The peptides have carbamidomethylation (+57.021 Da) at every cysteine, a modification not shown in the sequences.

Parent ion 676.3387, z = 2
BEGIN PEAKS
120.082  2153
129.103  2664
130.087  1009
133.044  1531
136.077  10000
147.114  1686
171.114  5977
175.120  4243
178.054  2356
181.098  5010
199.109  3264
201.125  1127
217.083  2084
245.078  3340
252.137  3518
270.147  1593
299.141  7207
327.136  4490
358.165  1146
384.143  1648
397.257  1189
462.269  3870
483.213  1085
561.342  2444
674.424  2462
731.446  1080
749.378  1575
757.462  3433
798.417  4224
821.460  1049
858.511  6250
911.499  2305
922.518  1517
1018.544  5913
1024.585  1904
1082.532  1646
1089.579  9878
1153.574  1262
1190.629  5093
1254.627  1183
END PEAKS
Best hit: PTACTM[+15.9949]LVSSLR - 0.99
Mods: oxidation on M6
Formula: C55H98N16O19S2
Monoisotopic mass: 1350.6636 Da
Precursor mass error: -0.5 ppm
Cleavages seen: 9 of 11
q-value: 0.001
Observed mass: 1350.663 Da
Peaks accounted for:
ion	m/z
y10-CH4SO+	1089.579
y8-CH4SO+	858.511
a2+	171.114
y9-CH4SO+	1018.544
y11-CH4SO+	1190.629
b2-H2O+	181.098
y1+	175.120
y4+	462.269
b3-H2O+	252.137
y7-CH4SO+	757.462
b2+	199.109
y6+	674.424
y5+	561.342
y9+	1082.532
b3+	270.147
imm C(cam)	133.044
y8+	922.518
y10+	1153.574
y11+	1254.627
y7+	821.460

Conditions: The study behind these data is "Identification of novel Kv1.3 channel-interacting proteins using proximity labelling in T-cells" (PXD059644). Sample organism: Homo sapiens. Experimental condition: strain: Jurkat clone E6-1; material: cells; medium: RPMI-1640 with 10% FBS. Cleavage enzyme: trypsin. Instrument for these spectra: Q Exactive. Note that fragments of known charge are reported as if singly charged.